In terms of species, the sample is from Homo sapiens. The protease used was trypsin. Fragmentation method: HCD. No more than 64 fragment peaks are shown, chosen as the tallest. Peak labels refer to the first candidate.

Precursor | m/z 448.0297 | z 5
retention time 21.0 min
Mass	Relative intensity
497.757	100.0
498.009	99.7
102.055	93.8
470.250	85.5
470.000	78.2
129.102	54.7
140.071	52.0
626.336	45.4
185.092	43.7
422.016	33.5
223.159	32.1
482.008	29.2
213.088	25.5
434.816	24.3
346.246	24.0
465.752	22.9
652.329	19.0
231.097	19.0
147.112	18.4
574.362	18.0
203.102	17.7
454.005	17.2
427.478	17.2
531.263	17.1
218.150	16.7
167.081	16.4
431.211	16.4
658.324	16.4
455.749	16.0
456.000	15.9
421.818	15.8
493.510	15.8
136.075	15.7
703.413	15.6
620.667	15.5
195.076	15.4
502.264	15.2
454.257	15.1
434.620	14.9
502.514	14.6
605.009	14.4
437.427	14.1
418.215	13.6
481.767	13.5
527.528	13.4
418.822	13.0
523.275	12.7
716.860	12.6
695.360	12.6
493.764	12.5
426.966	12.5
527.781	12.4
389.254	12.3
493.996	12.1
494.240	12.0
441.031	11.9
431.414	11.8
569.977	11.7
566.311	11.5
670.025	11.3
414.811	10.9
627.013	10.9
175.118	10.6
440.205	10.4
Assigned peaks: 147.11: y1 +K, 218.15: y2 +A, 346.25: y3 +K, 223.16: y4^2+ +V, 574.36: y5 +E, 626.34: y16^3+, 231.10: b2 +ET, 129.10: y1-18, 213.09: b2-18, 102.06: a1, 203.10: a2
Sequence: ETEGLRQEM(+15.99)SKDLEEVKAK
Estimated probability: 90%
Molecular formula: C92H158N26O36S
Mass error: +3.1 ppm
Intensity explained: 24%
Species: Homo sapiens
Residues the ladder does not order: E1-T2, G4-E14